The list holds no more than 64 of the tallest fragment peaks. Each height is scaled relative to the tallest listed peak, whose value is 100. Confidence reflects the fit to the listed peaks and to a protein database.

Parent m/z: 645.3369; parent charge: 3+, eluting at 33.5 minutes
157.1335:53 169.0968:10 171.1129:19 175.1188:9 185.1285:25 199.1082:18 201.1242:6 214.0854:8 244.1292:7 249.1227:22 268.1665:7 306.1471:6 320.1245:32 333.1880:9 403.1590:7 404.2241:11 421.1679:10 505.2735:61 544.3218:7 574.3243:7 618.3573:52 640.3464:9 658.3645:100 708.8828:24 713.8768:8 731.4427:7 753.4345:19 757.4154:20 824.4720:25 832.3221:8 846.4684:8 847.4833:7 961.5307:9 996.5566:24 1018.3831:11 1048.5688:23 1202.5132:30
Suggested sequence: DGFTPTPAVSHAILTHNR
ID confidence: very strong, 99%
Molecular formula: C85H132N26O26
Calculated monoisotopic mass: 1932.9806 Da
Error: +4.3 ppm
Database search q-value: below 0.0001
Measured neutral mass: 1932.989 Da
Peak labels:
y1: 175.12
y5: 640.35
y6: 753.43
y7: 824.47
y8: 961.53
y9: 1048.57
y10^2+: 574.32
y12^2+: 658.36
y13^2+: 708.88
y14^2+: 757.42
b3: 320.12
b4: 421.17
y7-17^2+: 404.22
b4-18: 403.16
internal AI-28: 157.13
internal PA: 169.10
internal AV: 171.11
internal AI: 185.13
internal TP: 199.11
internal FT: 249.12
internal PAV: 268.17
internal GFT: 306.15

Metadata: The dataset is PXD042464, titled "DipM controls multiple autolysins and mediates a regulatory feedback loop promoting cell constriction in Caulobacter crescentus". Sample from Caulobacter vibrioides. The study maps protein interaction partners of the cell-division regulator DipM and its autolysin targets in Caulobacter crescentus by crosslinking co-immunoprecipitation and mass spectrometry. These runs belong to the SdpA-FLAG bait experiment, in which the FLAG-tagged lytic transglycosylase SdpA is compared with an untagged SdpA control strain. Sample details: strain: NA1000 derivative; material: cells; extract: anti-FLAG co-immunoprecipitation after formaldehyde crosslinking. The digestion used trypsin. Data were collected with HCD fragmentation on Q Exactive Plus.